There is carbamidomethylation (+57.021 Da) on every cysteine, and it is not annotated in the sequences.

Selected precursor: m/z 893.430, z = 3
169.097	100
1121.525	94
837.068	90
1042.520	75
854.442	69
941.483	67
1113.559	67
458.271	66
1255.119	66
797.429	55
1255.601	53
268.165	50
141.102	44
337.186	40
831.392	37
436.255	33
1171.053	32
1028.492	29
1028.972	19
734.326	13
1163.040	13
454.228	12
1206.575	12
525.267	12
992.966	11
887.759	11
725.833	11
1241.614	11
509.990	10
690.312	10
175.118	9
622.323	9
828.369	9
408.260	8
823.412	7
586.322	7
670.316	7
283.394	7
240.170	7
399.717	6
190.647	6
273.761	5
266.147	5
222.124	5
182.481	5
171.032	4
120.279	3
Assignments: {"141.102": "a2", "169.097": "b2", "175.118": "y1", "266.147": "b3", "268.165": "internal PAV", "337.186": "b4", "408.260": "a5", "436.255": "b5", "454.228": "internal PAVGE", "458.271": "y4", "525.267": "internal PAVGEA", "586.322": "y5", "622.323": "b7", "797.429": "y7", "837.068": "y24(3+)", "854.442": "y8", "941.483": "y9", "992.966": "y18(2+)", "1028.492": "y19(2+)", "1042.520": "y10", "1113.559": "y11", "1121.525": "y21(2+)", "1171.053": "y22(2+)", "1206.575": "y23(2+)", "1241.614": "y12", "1255.119": "y24(2+)"}
Peptide: PAPAVGEAEDKENQQATSGPNQPSVR via the M+1 peak
Probability: 0.90
Chemical formula: C110H177N35O43 | Monoisotopic mass: 2676.2739 Da | Share of listed intensity explained: 81% | Bond coverage: 15 of 25 | Protein: Y-box-binding protein 3 (YBX3, P16989) | Taxon: Homo sapiens | Residues the ladder does not order: P1-A2, G6-E7, E9-Q14, P20-N21, P23-V25

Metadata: The material is from Homo sapiens. enzyme=trypsin. Precursors were fragmented using HCD.